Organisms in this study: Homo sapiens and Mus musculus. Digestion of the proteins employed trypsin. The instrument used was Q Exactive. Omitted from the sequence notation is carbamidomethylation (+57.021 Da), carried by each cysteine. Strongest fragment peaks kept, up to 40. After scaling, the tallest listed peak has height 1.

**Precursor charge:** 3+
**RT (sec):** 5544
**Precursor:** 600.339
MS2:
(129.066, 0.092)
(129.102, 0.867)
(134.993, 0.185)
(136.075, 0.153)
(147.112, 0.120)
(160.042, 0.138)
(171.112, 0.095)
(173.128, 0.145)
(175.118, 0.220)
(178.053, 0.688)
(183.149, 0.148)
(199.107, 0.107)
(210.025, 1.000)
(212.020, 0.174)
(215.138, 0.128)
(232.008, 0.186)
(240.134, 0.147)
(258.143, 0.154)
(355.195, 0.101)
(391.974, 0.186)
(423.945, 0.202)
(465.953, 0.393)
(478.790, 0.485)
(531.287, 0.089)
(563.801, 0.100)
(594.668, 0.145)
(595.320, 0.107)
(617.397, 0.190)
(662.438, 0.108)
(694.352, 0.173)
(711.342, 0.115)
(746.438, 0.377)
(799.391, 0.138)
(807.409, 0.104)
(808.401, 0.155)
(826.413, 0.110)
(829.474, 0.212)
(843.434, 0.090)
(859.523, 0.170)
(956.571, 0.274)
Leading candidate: QWKIEGTPLETIQKK
Certainty: 90%
Mods: none
Formula: C82H135N21O24
Calculated mass: 1797.9989 Da
Explained intensity: 32%
Bond coverage: 5 of 14
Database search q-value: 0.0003
Species: Homo sapiens
Peak labels: 129.102 = y1-H2O | 147.112 = y1 | 478.790 = y8(2+) | 594.668 = parent-NH3(3+) | 617.397 = y5 | 746.438 = y6 | 826.413 = b7-NH3 | 843.434 = b7 | 859.523 = y7 | 956.571 = y8